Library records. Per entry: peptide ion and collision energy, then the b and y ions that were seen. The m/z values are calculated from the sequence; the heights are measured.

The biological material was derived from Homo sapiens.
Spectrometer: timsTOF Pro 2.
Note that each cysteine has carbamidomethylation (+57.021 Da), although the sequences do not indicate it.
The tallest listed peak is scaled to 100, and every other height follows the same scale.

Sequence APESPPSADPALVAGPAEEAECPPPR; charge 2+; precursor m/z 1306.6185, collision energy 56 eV
466.277	59	y(4)
579.277	98	b(6)
626.308	52	y(5)
666.309	71	b(7)
737.346	63	b(8)
755.350	51	y(6)
852.373	100	b(9)
955.430	16	y(8)
1020.463	42	b(11)
1133.547	34	b(12)
1303.653	17	b(14)
1380.621	13	y(13)

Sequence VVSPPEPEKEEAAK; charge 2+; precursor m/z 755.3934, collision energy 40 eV
286.176	71	b(3)
289.187	100	y(3)
901.463	70	y(8)
1030.505	61	y(9)
1127.558	46	y(10)
1221.600	45	b(11)
1224.611	55	y(11)
1311.643	60	y(12)

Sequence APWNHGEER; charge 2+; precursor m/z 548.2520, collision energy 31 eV
490.226	100	y(4)
627.284	31	y(5)
741.327	63	y(6)
927.407	38	y(7)
1024.459	31	y(8)

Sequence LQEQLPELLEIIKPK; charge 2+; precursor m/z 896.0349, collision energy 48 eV
242.150	76	b(2)
371.193	100	b(3)
485.345	37	y(4)
499.251	69	b(4)
598.429	68	y(5)
612.335	54	b(5)
1179.735	51	y(10)

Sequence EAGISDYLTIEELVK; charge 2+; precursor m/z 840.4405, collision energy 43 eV
488.308	100	y(4)
617.350	92	y(5)
730.435	38	y(6)
831.482	46	y(7)
944.566	72	y(8)
1309.689	36	y(11)
1422.773	46	y(12)